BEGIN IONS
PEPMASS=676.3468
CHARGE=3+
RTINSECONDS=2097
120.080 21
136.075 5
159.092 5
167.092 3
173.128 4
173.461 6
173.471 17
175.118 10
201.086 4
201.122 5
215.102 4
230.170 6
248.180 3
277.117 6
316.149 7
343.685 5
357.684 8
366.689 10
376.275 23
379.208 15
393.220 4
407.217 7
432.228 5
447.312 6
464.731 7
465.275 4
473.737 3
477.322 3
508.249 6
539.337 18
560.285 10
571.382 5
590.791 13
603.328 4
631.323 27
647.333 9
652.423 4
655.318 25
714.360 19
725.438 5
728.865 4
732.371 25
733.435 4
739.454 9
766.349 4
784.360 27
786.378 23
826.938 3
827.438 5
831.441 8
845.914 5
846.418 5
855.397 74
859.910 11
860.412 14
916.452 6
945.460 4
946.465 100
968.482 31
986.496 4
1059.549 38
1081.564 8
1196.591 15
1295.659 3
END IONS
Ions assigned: y1 = 175.12, y3 = 379.21, y4 = 508.25, y5 = 655.32, y6 = 784.36, y7 = 855.40, y8 = 968.48, y9 = 1081.56, y10 = 1196.59, y11 = 1295.66, b2 = 432.23, b3 = 560.29, b4 = 631.32, b5 = 732.37, b6 = 831.44, b7 = 946.47, b8 = 1059.55, y6-H2O = 766.35, b5-H2O = 714.36, a4 = 603.33, internal-TV-CO = 173.13, internal-AE = 201.09, internal-TV = 201.12, internal-VD = 215.10, internal-EF = 277.12, internal-TVD = 316.15, Imm-F = 120.08, whole tag = 230.17
Best candidate: (+229.16)-SN(+0.98)QATVDLIAEFEGFR (probable)
PTMs: a TMT 6/10/11-plex tag on the N-terminus and deamidation on N2
Elemental formula: C87[13C]4H140N21[15N]O30
Mass error: -1.2 ppm
Share of listed intensity explained: 65%
Bonds covered: 13 of 15
Protein match: SH3b domain-containing protein (CTHT_0004310, G0RZV2)
Position in protein: 104-119
Taxon: Chaetomium thermophilum
Precursor neutral mass: 2026.019 Da
Order not fixed by the main ion series: S1-N2, G14-F15

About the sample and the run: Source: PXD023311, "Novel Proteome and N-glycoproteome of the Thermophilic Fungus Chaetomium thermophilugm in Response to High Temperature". The material is from Thermochaetoides thermophila. Sample details: strain: CGMCC 3.17990; material: mycelium; medium: CCM medium; time: 3 days growth; temperature: 30, 50 and 55 °C mixed in one TMT set; fraction: 11. Digestion: trypsin. Fragmentation: HCD; instrument: Q Exactive Plus.